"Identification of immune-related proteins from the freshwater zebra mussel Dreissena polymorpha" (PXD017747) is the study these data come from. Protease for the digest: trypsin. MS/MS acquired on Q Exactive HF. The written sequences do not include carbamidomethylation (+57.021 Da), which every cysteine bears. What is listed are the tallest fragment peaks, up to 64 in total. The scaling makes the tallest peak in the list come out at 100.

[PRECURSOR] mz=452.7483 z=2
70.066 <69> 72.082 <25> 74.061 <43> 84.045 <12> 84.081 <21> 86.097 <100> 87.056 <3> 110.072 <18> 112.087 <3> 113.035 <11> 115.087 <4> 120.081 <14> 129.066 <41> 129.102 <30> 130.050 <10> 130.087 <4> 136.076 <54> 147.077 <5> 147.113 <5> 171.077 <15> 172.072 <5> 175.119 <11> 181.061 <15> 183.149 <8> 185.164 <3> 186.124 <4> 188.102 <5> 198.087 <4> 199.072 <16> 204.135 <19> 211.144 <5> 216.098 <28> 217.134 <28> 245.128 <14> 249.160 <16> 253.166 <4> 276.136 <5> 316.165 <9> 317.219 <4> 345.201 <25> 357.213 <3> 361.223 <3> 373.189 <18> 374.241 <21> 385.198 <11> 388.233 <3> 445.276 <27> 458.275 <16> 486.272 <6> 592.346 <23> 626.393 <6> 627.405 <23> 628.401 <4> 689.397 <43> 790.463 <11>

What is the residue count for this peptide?
Number of residues: 9.

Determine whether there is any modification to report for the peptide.
No modifications to list.

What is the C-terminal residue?
K (lysine).

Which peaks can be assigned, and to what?
y1+ +K = 147.11 | y2+ +G = 204.14 | y3+ +L = 317.22 | y4+ +G = 374.24 | y5+ +A = 445.28 | y6+ +F = 592.35 | y7+ +P = 689.40 | y7++ = 345.20 | b2+ +TN = 216.10 | y1-H2O+ = 129.10 | y1-NH3+ = 130.09 | y2-H2O+ = 186.12 | y4-NH3+ = 357.21 | b2-H2O+ = 198.09 | b2-NH3+ = 199.07 | a1+ = 74.06 | a2+ = 188.10 | internal-AG = 129.07 | internal-PF-CO = 217.13 | internal-PF = 245.13 | internal-FAG = 276.14 | internal-PFA = 316.17 | internal-PFAG = 373.19 | internal-PFAGL = 486.27 | P immonium = 70.07 | K-NH3 immonium = 84.08 | L/I immonium = 86.10 | N immonium = 87.06 | F immonium = 120.08

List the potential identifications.
- TNPFAGLGK	0.99

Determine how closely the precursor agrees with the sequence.
Theoretical m/z 452.7480; mass error +0.7 ppm.

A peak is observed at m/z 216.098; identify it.
What appears at m/z 216.098 is b2+, namely the first 2 residues (TN), charge 1+.

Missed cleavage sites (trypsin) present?
None present.